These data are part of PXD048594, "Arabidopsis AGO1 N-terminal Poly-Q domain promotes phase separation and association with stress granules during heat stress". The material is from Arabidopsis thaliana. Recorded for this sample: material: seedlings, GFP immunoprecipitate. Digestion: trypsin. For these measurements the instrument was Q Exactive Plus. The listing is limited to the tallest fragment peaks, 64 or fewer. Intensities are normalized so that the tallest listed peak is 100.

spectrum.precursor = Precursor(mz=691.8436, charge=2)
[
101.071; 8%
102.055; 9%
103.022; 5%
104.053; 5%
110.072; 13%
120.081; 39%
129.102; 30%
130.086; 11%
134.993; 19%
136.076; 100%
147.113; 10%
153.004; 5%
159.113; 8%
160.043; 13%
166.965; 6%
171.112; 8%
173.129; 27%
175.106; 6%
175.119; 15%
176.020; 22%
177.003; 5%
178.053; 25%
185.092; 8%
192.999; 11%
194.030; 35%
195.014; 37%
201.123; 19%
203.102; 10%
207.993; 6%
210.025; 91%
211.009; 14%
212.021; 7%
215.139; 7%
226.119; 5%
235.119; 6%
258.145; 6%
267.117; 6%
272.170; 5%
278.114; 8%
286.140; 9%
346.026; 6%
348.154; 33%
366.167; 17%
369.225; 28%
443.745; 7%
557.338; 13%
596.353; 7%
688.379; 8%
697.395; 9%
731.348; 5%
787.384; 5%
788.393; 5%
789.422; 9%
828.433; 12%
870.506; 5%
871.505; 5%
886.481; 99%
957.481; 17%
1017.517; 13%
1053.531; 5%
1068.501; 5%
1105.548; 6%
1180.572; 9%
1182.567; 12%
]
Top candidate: TTYMPTMPALTR
Probability: 0.99
PTMs: none | Share of listed intensity explained: 35% | Cleavages seen: 7 of 11
Annotated peaks:
[
101.071; 8% = n/a
102.055; 9% = n/a
103.022; 5% = n/a
104.053; 5% = immonium M
110.072; 13% = n/a
120.081; 39% = n/a
129.102; 30% = n/a
130.086; 11% = n/a
134.993; 19% = n/a
136.076; 100% = immonium Y
147.113; 10% = n/a
153.004; 5% = n/a
159.113; 8% = n/a
160.043; 13% = n/a
166.965; 6% = n/a
171.112; 8% = n/a
173.129; 27% = n/a
175.106; 6% = a2
175.119; 15% = y1
176.020; 22% = n/a
177.003; 5% = n/a
178.053; 25% = n/a
185.092; 8% = b2-18
192.999; 11% = n/a
194.030; 35% = n/a
195.014; 37% = n/a
201.123; 19% = n/a
203.102; 10% = b2
207.993; 6% = n/a
210.025; 91% = n/a
211.009; 14% = n/a
212.021; 7% = n/a
215.139; 7% = n/a
226.119; 5% = n/a
235.119; 6% = n/a
258.145; 6% = n/a
267.117; 6% = n/a
272.170; 5% = n/a
278.114; 8% = n/a
286.140; 9% = n/a
346.026; 6% = n/a
348.154; 33% = b3-18
366.167; 17% = b3
369.225; 28% = n/a
443.745; 7% = y8(2+)
557.338; 13% = y5
596.353; 7% = n/a
688.379; 8% = y6
697.395; 9% = n/a
731.348; 5% = n/a
787.384; 5% = n/a
788.393; 5% = n/a
789.422; 9% = y7
828.433; 12% = n/a
870.506; 5% = n/a
871.505; 5% = n/a
886.481; 99% = y8
957.481; 17% = n/a
1017.517; 13% = y9
1053.531; 5% = n/a
1068.501; 5% = n/a
1105.548; 6% = n/a
1180.572; 9% = y10
1182.567; 12% = n/a
]
Probably mixed in: GGYFEMTNLPPR, 2+, precursor 691.34. Ions: 272.170 (y2), 278.114 (b3), 369.225 (y3), 596.353 (y5), 697.395 (y6), 828.433 (y7), 957.481 (y8)